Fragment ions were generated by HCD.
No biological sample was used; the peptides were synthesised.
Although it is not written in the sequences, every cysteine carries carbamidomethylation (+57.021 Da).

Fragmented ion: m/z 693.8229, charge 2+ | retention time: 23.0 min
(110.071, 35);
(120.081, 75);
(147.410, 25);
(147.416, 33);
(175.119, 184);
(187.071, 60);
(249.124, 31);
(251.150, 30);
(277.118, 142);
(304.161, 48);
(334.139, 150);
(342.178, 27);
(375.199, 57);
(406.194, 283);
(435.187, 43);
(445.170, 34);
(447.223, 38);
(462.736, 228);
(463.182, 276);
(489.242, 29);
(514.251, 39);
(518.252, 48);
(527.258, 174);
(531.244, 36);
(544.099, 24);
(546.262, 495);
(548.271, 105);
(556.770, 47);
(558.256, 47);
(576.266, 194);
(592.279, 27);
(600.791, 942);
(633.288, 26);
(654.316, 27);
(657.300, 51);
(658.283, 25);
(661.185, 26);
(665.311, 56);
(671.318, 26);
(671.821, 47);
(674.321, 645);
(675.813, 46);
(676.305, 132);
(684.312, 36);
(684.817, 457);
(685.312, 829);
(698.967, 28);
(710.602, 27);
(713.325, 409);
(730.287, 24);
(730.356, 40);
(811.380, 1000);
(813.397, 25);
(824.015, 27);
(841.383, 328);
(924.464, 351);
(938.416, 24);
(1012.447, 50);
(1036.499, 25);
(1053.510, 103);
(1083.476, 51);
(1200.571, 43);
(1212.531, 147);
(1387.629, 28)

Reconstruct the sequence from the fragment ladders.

Precursor record: m/z 693.8229 | charge 2+ | neutral mass 1385.631 Da.

Here is the y series, read from the C-terminus and starting from water plus a proton (19.018):
y1 175.119: +156.101 = R
y2 304.161: +129.042 = E
y3 375.199: +71.038 = A
y4 489.242: +114.043 = N
y5 546.262: +57.020 = G
y6 674.321: +128.059 = Q
y7 811.380: +137.059 = H
y8 924.464: +113.084 = L/I
y9 1053.510: +129.046 = E
y10 1200.571: +147.061 = F
What remains between the final y ion and the whole peptide (MH+)? 186.07 = a gap consistent with W, or A + D, or E + G

b ions read from the N-terminal end; the starting point is a proton (1.007):
b? 187.071: +186.064 = a gap consistent with W, or A + D, or E + G
b? 334.139: +147.068 = F
b? 463.182: +129.043 = E
b? 576.266: +113.084 = L/I
b? 713.325: +137.059 = H
b? 841.383: +128.058 = Q
b? 1012.447: +171.064 = a gap consistent with G + N
b? 1083.476: +71.029 = A
b? 1212.531: +129.055 = E
From the last b ion to the whole peptide (MH+ - H2O): 156.10 = R

That gives <gap 186.064>FELHQGNAER; these steps do not settle the rest. Mass does not tell L from I, so L stands for either.

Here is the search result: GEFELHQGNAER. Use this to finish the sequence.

GE weighs 186.064, for the gap of 186.064.
Its calculated mass is 1385.632 Da, and the precursor gives 1385.631.

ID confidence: 99%
Assigned peaks:
811.38: y_7
600.79: y_10^2+
685.31: precursor-NH3^2+
674.32: y_6
546.26: y_5
684.82: precursor-H2O^2+
713.33: b_6
924.46: y_8
841.38: b_7
406.19: y_7^2+
463.18: b_4
462.74: y_8^2+
576.27: b_5
175.12: y_1
527.26: y_9^2+
334.14: b_3
1212.53: b_11
277.12: internal-EF
548.27: a_5
1053.51: y_9
120.08: immonium F
187.07: b_2
375.20: y_3
665.31: y_11^2+
1083.48: b_10
657.30: y_6-NH3
1012.45: b_9
518.25: y_9-H2O^2+
304.16: y_2
558.26: b_5-H2O
1200.57: y_10
435.19: a_4
110.07: immonium H
445.17: b_4-H2O
249.12: internal-EF-CO
251.15: internal-LH
489.24: y_4
592.28: y_10-NH3^2+